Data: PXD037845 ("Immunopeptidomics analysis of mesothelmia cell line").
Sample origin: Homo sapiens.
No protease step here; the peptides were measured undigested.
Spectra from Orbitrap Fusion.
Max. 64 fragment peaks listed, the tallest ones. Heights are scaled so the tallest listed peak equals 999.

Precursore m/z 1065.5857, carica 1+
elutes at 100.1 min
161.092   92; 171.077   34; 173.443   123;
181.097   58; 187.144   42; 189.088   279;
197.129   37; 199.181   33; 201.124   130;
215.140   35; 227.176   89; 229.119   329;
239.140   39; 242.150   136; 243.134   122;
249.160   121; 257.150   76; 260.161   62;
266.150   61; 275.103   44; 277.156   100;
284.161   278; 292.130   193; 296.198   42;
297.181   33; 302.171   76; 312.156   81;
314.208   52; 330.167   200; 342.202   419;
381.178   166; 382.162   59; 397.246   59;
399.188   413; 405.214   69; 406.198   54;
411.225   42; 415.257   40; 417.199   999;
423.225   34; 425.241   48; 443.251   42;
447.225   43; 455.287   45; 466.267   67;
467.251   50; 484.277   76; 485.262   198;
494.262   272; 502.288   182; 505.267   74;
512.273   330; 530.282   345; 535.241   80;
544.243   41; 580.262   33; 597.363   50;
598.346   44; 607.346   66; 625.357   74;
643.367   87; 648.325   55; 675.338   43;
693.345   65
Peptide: STIDILYQL
Assignment confidence: 99%
Runners-up: none
Modifications: none; Mass error: +2.9 ppm; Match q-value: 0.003; Source protein: Dual E2 ubiquitin-conjugating enzyme/E3 ubiquitin-protein ligase BIRC6 (BIRC6, Q9NR09); Protein positions: 3430-3438
Peak identities:
| m/z | ion |
|---|---|
| 161.092 | a2 |
| 189.088 | b2 |
| 242.150 | y2-H2O |
| 260.161 | y2 |
| 302.171 | b3 |
| 312.156 | int. TID-H2O |
| 330.167 | int. TID |
| 342.202 | int. IDI |
| 399.188 | b4-H2O |
| 405.214 | y3-H2O |
| 417.199 | b4 |
| 423.225 | y3 |
| 443.251 | int. TIDI |
| 455.287 | int. IDIL |
| 502.288 | a5 |
| 505.267 | int. DILY |
| 512.273 | b5-H2O |
| 530.282 | b5 |
| 625.357 | b6-H2O |
| 643.367 | b6 |